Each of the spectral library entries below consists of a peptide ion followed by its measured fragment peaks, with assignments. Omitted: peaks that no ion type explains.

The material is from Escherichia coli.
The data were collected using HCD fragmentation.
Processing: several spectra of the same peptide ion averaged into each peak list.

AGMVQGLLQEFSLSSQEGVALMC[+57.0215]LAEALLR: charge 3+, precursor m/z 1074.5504
m=101.0717 i=22 (a2); m=104.0536 i=23 (Imm-M); m=120.0815 i=17 (Imm-F); m=175.1195 i=38 (y1); m=258.1091 i=14 (internal QE)
m=260.1073 i=23 (b3); m=288.2039 i=19 (y2); m=299.1727 i=11 (internal QGL); m=331.1807 i=14 (a4); m=345.1401 i=8 (internal SQE)
m=357.1779 i=20 (internal EGVA); m=359.1759 i=15 (b4); m=371.1943 i=9 (internal LQE); m=401.2876 i=17 (y3); m=472.3258 i=28 (y4)
m=601.3694 i=30 (y5); m=629.3455 i=10 (a7); m=657.3409 i=24 (b7); m=672.4048 i=37 (y6); m=770.4258 i=20 (b8)
m=785.4906 i=25 (y7); m=945.5235 i=72 (y8); m=1027.5347 i=14 (b10); m=1076.5632 i=98 (y9); m=1189.6447 i=71 (y10)
m=1260.6837 i=100 (y11); m=1416.7679 i=33 (y13)
Estimated confidence: 99%

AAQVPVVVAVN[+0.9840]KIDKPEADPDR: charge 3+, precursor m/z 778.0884
m=171.1490 i=3 (internal VV-CO); m=175.1190 i=15 (y1); m=199.1438 i=3 (internal VV); m=200.1030 i=6 (internal AQ); m=200.1392 i=9 (internal QV-CO)
m=201.1231 i=2 (internal ID-CO); m=228.1345 i=4 (internal QV); m=229.1183 i=2 (internal ID); m=243.1456 i=5 (a3); m=271.1400 i=91 (b3)
m=299.1703 i=3 (internal AQV); m=325.1873 i=3 (internal QVP); m=342.2139 i=10 (a4); m=370.2091 i=17 (b4); m=387.1988 i=55 (y3)
m=466.3024 i=21 (internal PVVVA); m=573.2637 i=3 (y5); m=642.3352 i=8 (y11^2+); m=699.8469 i=9 (y12^2+); m=749.3814 i=7 (y13^2+)
m=784.8999 i=11 (y14^2+); m=799.3572 i=14 (y7); m=834.4340 i=16 (y15^2+); m=883.9685 i=16 (y16^2+); m=927.4529 i=16 (y8)
m=933.5027 i=5 (y17^2+); m=973.0240 i=9 (y18-H2O^2+); m=982.0291 i=100 (y18^2+); m=1031.5699 i=9 (y19^2+); m=1042.4795 i=7 (y9)
m=1155.5646 i=9 (y10); m=1283.6611 i=14 (y11); m=1398.6885 i=25 (y12); m=1497.7567 i=10 (y13); m=1568.7936 i=9 (y14)
m=1667.8564 i=3 (y15)
Estimated confidence: 99%